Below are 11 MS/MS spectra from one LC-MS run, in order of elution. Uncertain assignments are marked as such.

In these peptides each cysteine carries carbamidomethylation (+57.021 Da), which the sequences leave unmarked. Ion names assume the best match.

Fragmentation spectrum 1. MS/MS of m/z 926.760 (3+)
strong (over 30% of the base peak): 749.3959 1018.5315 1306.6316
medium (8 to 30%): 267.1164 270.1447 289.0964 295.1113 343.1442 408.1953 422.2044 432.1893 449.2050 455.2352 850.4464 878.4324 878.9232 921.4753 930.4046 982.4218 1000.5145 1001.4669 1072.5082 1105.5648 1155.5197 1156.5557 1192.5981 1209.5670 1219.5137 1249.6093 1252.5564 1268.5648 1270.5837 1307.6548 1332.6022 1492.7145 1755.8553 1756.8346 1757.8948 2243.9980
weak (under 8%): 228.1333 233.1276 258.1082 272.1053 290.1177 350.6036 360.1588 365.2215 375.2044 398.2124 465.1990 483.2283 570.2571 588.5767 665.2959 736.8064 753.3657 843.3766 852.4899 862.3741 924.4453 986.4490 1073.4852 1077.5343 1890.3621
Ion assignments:
y18²⁺	878.4324
y9	930.4046
y10	1001.4669
y13	1332.6022
y12	1219.5137
y12-CH4SO	1155.5197
b4-H2O	343.1442
y5	455.2352
y18	1755.8553
b5	432.1893
y8	843.3766
y4	398.2124
b3-H2O	272.1053
b3	290.1177
y6	570.2571
Candidates, best first:
  GMTAAEATCQPGGVIIM[+15.9949]AASCIDGHGGK picked at isotope +2 [0.85]
  GMTAAEATCQ[+0.9840]PGGVIIM[+15.9949]AASCIDGHGGK picked at isotope +1 [0.05]
PTMs: oxidation on M17
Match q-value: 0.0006

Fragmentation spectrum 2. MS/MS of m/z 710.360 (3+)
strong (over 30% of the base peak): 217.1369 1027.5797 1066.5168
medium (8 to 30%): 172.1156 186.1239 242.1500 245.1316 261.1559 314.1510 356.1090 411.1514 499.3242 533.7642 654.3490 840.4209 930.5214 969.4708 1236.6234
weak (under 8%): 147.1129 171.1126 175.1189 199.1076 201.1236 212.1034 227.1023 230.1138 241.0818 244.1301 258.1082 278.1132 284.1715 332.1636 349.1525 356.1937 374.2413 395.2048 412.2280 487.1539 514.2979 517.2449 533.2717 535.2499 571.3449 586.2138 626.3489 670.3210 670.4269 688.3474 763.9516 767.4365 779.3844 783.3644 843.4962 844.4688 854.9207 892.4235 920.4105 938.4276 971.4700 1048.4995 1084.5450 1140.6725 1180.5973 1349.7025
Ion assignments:
y9	1066.5168
a2	217.1369
y9²⁺	533.7642
y7	840.4209
y11	1236.6234
b2	245.1316
b3-H2O	314.1510
y8	969.4708
IQ internal	242.1500
y9-H2O	1048.4995
b3	332.1636
PE internal	227.1023
LG internal	171.1126
y3-NH3	395.2048
y12	1349.7025
IS internal	201.1236
PE-CO internal	199.1076
y1	147.1129
y2	284.1715
y3	412.2280
Candidates, best first:
  MISVYN[+0.9840]ALGIPEGEEIQHK [0.80]
  MISVYNALGIPEGEEIQHK picked at isotope +1 [0.10]

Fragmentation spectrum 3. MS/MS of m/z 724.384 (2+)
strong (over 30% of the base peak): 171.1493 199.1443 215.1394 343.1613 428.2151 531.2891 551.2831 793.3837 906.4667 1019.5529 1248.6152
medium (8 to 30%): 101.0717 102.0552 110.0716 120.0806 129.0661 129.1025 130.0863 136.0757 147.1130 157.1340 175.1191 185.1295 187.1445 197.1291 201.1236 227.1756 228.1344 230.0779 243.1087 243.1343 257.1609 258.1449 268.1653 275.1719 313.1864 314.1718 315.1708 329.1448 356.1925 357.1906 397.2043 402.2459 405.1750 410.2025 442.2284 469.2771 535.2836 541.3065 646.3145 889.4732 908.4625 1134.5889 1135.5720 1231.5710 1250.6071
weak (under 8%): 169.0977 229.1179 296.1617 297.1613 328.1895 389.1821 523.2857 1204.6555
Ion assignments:
y6	793.3837
a2	171.1493
y7	906.4667
EL-CO internal	215.1394
b2	199.1443
y10	1248.6152
y4	531.2891
NDL internal	343.1613
y8	1019.5529
b4	428.2151
y5	646.3145
y9	1134.5889
ND internal	230.0779
EL internal	243.1343
VNDL internal	442.2284
y1	175.1191
VND internal	329.1448
y3	402.2459
immonium F	120.0806
LN internal	228.1344
DL-CO internal	201.1236
b3	313.1864
immonium E	102.0552
LI internal	227.1756
b4-H2O	410.2025
b3-NH3	296.1617
DL internal	229.1179
b5-H2O	523.2857
Candidates, best first:
  VVNDLIFDELNR picked at isotope +1 [0.99]
PTMs: none
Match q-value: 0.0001

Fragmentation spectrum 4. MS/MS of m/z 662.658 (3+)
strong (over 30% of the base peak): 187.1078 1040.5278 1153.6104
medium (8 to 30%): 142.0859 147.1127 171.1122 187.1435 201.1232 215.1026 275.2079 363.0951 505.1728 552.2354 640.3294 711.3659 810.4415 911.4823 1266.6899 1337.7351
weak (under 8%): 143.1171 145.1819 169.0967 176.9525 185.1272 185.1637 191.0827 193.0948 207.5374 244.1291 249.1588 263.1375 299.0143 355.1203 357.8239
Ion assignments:
a2	187.1078
y9	1040.5278
y10	1153.6104
y5	640.3294
y11	1266.6899
y8	911.4823
y6	711.3659
b2	215.1026
TV internal	201.1232
y12	1337.7351
y7	810.4415
y2	275.2079
y1	147.1127
VA internal	171.1122
SDC internal	363.0951
VA-CO internal	143.1171
AL internal	185.1272
DK internal	244.1291
Candidates, best first:
  DVSDCAALLETVASYDKK picked at isotope +1 [0.99]
PTMs: only the fixed ones
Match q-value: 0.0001

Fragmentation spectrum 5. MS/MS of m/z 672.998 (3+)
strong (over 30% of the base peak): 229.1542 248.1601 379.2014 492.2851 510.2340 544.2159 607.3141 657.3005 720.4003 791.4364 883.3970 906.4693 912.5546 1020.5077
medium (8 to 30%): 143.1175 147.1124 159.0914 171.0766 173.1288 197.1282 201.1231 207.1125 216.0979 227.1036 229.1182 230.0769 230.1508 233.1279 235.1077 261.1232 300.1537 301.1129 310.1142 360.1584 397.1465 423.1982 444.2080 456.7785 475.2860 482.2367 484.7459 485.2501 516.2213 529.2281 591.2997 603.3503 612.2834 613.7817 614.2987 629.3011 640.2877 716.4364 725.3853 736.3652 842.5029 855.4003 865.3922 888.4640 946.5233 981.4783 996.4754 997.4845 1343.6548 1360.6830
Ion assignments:
b8	883.3970
b6	657.3005
y6	720.4003
y5	607.3141
y7	791.4364
y9	1020.5077
y4	492.2851
y8	906.4693
y3	379.2014
y2	248.1601
b5	544.2159
ID-CO internal	201.1231
y1	147.1124
DGH internal	310.1142
ID internal	229.1182
a2	207.1125
b9+i	997.4845
SDGH internal	397.1465
a6	629.3011
b9	996.4754
ND internal	230.0769
b12-NH3²⁺	640.2877
b2	235.1077
a8	855.4003
DGHL internal	423.1982
NDA internal	301.1129
DAI internal	300.1537
PE internal	227.1036
y8-H2O	888.4640
DIM internal	360.1584
y2-H2O	230.1508
a5	516.2213
b8-H2O	865.3922
Candidates, best first:
  FSDGHLPEINDAIDIMTK picked at isotope +1 [0.99]
PTMs: none
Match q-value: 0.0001

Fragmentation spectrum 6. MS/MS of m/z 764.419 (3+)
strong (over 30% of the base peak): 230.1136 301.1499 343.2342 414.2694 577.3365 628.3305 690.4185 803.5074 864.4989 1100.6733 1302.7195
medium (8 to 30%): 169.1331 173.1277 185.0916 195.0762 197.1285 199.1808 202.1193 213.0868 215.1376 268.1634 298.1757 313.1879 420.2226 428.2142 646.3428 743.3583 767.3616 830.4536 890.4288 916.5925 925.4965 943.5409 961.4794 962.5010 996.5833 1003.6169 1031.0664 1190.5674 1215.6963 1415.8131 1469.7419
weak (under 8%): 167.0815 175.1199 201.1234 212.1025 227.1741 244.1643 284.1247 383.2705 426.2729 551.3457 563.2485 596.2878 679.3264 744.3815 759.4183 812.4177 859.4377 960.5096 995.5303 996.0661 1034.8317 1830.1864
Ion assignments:
b2	230.1136
y3	343.2342
y6	690.4185
y10	1100.6733
y7	803.5074
b3	301.1499
y16²⁺	864.4989
y4	414.2694
y5	577.3365
y12	1302.7195
PSKLSD internal	628.3305
PSK internal	313.1879
b11	1190.5674
y13	1415.8131
y19²⁺	1031.0664
PS internal	185.0916
y9	1003.6169
y8	916.5925
y11	1215.6963
a2	202.1193
PV internal	197.1285
APV internal	268.1634
b14-H2O	1469.7419
PV-CO internal	169.1331
LI-CO internal	199.1808
b2-NH3	213.0868
DPSK internal	428.2142
LS-CO internal	173.1277
PSL internal	298.1757
b13-NH3²⁺	679.3264
b3-NH3	284.1247
b2-H2O	212.1025
LI internal	227.1741
b5	563.2485
PS-H2O internal	167.0815
PSKL internal	426.2729
LS internal	201.1234
b14²⁺	744.3815
Candidates, best first:
  TQAFDPSKLSDPSLIIYAPVK picked at isotope +1 [0.99]
PTMs: none
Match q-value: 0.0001

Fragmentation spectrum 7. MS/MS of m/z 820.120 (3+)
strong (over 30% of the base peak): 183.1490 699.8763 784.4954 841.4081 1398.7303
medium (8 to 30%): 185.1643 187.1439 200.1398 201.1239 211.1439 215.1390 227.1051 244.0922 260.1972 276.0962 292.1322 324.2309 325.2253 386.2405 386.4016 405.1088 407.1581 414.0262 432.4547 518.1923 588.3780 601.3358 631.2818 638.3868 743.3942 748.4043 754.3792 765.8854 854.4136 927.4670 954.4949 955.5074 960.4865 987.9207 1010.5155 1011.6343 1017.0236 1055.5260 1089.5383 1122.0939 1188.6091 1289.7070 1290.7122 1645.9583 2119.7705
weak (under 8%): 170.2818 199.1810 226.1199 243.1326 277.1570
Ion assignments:
y7	784.4954
y11+i	1290.7122
b2	215.1390
y11	1289.7070
PVKAEI internal	638.3868
a2	187.1439
y2	260.1972
y19³⁺	748.4043
y19²⁺	1122.0939
y9	1011.6343
LCDE internal	518.1923
y16²⁺	960.4865
b9	1055.5260
y17²⁺	1017.0236
YDQ internal	407.1581
y5	588.3780
CDE internal	405.1088
PVK internal	325.2253
Candidates, best first:
  ITPLLCDELIYDQVPVKAEIK picked at isotope +1 [0.90]
PTMs: only the fixed ones
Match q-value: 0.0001

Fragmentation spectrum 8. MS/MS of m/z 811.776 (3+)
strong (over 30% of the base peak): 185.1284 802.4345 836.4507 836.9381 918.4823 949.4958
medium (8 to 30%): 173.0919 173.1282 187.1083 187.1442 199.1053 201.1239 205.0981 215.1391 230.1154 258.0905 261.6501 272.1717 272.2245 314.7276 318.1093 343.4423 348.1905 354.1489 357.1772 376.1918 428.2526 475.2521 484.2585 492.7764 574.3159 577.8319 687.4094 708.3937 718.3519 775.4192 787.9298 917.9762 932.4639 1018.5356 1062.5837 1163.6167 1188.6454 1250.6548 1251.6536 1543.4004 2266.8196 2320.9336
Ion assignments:
y8	949.4958
y7	802.4345
y6	687.4094
y10	1163.6167
y9	1062.5837
b12-H2O	1251.6536
y11	1250.6548
y8-NH3	932.4639
y5	574.3159
y4	475.2521
b4	428.2526
ENL internal	357.1772
Candidates, best first:
  GLKENLEKGNVSTIFDLVDNVK picked at isotope +1 [0.90]
PTMs: none
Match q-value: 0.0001

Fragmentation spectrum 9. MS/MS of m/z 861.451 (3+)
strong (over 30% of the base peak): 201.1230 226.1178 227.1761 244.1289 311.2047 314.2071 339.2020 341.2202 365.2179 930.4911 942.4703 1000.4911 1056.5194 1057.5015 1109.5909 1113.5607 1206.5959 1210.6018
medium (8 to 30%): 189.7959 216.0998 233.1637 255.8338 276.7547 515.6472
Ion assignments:
y9	1109.5909
b3-H2O	226.1178
y2-NH3	201.1230
y17²⁺	942.4703
y19²⁺	1056.5194
b4-H2O	339.2020
LI internal	227.1761
SLI internal	314.2071
b3	244.1289
y3	365.2179
SGA internal	216.0998
Candidates, best first:
  GVSLIIDSGANMDAKPEYLLEFAK picked at isotope +1 [0.60]

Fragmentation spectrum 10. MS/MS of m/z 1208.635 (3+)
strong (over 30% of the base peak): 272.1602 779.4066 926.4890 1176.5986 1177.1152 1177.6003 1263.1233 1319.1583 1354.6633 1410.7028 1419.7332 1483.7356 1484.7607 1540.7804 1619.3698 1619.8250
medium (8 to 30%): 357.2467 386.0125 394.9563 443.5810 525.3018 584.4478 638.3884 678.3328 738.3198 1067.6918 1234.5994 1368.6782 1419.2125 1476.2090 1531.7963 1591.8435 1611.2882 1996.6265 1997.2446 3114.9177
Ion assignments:
y11	1354.6633
y20²⁺	1176.5986
b3	272.1602
y26²⁺	1483.7356
y23²⁺	1319.1583
y6	779.4066
y25-NH3²⁺	1410.7028
b7-H2O	638.3884
y24²⁺	1368.6782
y25²⁺	1419.2125
b6-H2O	525.3018
Candidates, best first:
  TGLIGTIETVIGDERIPSVNTTPESYVIQESFR picked at isotope +2 [0.90]
PTMs: none
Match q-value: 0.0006

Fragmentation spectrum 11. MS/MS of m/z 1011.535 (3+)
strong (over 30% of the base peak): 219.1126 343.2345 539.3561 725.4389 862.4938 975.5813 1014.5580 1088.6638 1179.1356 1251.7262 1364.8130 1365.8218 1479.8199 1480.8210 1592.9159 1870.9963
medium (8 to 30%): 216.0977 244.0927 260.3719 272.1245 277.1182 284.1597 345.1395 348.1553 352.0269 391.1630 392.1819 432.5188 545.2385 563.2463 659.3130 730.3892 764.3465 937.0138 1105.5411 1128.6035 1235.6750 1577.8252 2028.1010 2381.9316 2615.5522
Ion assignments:
y3	343.2345
y10	1251.7262
y5	539.3561
y7	862.4938
y15	1870.9963
b2	219.1126
y13	1592.9159
y11+i	1365.8218
y9	1088.6638
y6	725.4389
y11	1364.8130
y8	975.5813
b5-H2O	545.2385
b5	563.2463
b3	348.1553
NT internal	216.0977
FE internal	277.1182
FEN internal	391.1630
DYL internal	392.1819
EN internal	244.0927
ENT internal	345.1395
GVD internal	272.1245
Candidates, best first:
  AFENTITDLGVDYLDLYLIHWPVPVK picked at isotope +1 [0.99]
PTMs: none
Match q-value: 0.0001

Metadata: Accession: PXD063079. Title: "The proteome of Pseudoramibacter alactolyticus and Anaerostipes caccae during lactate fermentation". The study covers Anaerostipes caccae and Pseudoramibacter alactolyticus. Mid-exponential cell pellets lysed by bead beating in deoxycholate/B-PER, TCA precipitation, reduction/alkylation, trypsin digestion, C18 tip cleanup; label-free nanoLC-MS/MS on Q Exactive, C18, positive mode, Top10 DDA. Sample details: material: cells; time: mid-exponential phase. Proteolysis was carried out with trypsin. Acquired on Q Exactive with HCD.